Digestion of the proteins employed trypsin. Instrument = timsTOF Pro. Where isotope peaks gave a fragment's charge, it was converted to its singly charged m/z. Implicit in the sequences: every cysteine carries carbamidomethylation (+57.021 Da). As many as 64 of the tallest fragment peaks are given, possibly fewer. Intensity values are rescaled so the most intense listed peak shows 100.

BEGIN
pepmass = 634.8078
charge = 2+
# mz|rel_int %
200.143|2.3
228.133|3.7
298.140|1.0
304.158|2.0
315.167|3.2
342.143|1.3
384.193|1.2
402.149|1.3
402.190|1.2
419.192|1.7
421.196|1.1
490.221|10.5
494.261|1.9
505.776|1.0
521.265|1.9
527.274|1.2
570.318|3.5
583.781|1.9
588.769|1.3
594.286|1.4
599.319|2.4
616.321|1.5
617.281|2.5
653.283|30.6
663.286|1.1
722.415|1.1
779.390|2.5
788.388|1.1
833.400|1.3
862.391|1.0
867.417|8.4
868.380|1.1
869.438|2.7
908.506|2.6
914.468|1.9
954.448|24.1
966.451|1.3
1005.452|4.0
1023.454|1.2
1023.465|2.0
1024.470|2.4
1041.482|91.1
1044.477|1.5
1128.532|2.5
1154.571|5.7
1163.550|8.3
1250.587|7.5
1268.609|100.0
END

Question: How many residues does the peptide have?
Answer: Number of residues: 10.

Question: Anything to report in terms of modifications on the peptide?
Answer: Yes, this peptide carries hydroxyisobutyrylation on K5.

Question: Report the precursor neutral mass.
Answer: That works out to 1267.601 Da: (m/z − 1.00728) × 2.

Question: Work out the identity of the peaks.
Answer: y2 304.158, y3 419.192, y4 490.221, y5 653.283, y6 867.417, y7 954.448, y8 1041.482, y9 1154.571, b2 228.133, b3 315.167, b5 616.321, b6 779.390, y8-H2O 1023.465, y8-NH3 1024.470, b3-NH3 298.140, b4-H2O 384.193, b7-NH3 833.400, precursor 1268.609

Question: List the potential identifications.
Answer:
* NISSK[+86.0368]YADER (fairly high, 90%)

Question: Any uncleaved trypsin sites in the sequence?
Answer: There are none.